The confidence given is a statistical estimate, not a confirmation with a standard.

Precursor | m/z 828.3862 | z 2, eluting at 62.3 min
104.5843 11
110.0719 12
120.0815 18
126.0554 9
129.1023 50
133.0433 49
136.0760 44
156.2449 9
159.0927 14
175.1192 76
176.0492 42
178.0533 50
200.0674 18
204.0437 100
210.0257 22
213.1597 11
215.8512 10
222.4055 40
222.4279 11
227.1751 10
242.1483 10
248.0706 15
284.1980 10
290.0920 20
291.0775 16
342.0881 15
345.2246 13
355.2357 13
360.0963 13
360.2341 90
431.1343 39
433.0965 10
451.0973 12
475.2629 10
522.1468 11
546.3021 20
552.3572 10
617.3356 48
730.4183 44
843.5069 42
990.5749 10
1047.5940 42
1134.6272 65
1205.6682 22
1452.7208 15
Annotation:
204.04,b(1)
360.23,y(3)
175.12,y(1)
1134.63,y(11)
133.04,immonium C(cam)
617.34,y(6)
730.42,y(7)
176.05,a(1)
843.51,y(8)
1047.59,y(10)
1205.67,y(12)
546.30,y(5)
120.08,immonium F
291.08,b(2)
248.07,int SC(+57.02)
1452.72,y(14)
522.15,b(4)
990.57,y(9)
227.18,int LL
475.26,y(4)
433.10,b(3)-H2O
Interpretation: (+43.01)-C(+57.02)SC(+57.02)ASGFLLAADGKR (prob. 99%)
Calculated mass: 1654.7556 Da
Mass error: +1.4 ppm
Cleavages seen: 13 of 14
Source protein: Fibulin-2 (FBLN2, P98095)
Residues whose order the peaks leave open: G13-K14

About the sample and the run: The sample under study is from Homo sapiens. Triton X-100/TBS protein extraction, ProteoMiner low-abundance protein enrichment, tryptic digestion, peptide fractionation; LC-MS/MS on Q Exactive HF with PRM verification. Experimental condition: material: colon tissue; method: LC-MS/MS, Q Exactive HF. The peptides come from proteins digested with trypsin. Ion dissociation was performed by HCD.